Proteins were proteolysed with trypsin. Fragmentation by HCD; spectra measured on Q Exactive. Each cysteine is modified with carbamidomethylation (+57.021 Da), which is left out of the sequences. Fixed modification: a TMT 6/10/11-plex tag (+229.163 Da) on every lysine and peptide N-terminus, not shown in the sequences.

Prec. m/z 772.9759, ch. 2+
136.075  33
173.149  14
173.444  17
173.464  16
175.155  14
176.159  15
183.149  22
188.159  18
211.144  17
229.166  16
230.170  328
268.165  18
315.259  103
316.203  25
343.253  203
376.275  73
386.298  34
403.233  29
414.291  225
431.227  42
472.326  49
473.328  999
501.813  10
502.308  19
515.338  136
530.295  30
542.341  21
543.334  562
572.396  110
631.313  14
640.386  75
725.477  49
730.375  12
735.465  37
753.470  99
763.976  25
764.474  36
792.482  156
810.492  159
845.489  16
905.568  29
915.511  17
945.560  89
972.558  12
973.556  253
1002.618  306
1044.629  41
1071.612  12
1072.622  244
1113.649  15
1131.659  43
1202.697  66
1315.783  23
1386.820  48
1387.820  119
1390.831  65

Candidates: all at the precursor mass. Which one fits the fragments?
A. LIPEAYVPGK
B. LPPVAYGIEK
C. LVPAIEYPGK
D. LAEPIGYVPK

Candidate D, LAEPIGYVPK. Matched b and y ions stand at 5 for A, 3 for B, 3 for C and 18 for D.

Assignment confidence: very high
Annotation:
  376.275 y1
  473.328 y2
  572.396 y3
  735.465 y4
  792.482 y5
  905.568 y6
  1002.618 y7
  501.813 y7^2
  1131.659 y8
  1202.697 y9
  343.253 b1
  414.291 b2
  543.334 b3
  640.386 b4
  753.470 b5
  810.492 b6
  973.556 b7
  1072.622 b8
  1113.649 y8-H2O
  315.259 a1
  386.298 a2
  515.338 a3
  725.477 a5
  945.560 a7
  1044.629 a8
  763.976 parent-H2O^2
  183.149 int PI-CO
  211.144 int PI
  268.165 int PIG
  431.227 int PIGY
  530.295 int PIGYV
  136.075 imm(Y)
  230.170 intact tag
  764.474 parent-H2O^2+i